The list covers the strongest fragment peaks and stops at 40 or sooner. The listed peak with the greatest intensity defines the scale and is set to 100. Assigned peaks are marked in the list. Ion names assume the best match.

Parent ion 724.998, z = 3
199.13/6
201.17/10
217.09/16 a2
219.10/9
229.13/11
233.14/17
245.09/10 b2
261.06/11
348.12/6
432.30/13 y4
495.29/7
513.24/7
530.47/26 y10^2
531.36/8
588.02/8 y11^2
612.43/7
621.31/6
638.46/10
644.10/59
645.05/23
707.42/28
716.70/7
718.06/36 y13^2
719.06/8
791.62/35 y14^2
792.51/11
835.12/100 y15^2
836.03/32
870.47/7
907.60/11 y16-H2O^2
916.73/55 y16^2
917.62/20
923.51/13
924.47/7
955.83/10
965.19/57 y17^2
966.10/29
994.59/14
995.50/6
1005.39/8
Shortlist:
1) DEPYSFFLDSGRDPDSLGR 99%
Backbone bonds with an ion: 8 of 18
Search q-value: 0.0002

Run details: Conditions of this sample: organism: enrichment culture (Acetobacterium wieringae and Comamonas sp.); material: cells; medium: H2/bicarbonate minimal medium; treatment: no isoprene; time: 10 days. The proteins were cleaved with trypsin. For these measurements the instrument was Orbitrap Fusion Lumos and fragmentation was done by HCD. Expect fragment mass errors of up to 0.5 m/z.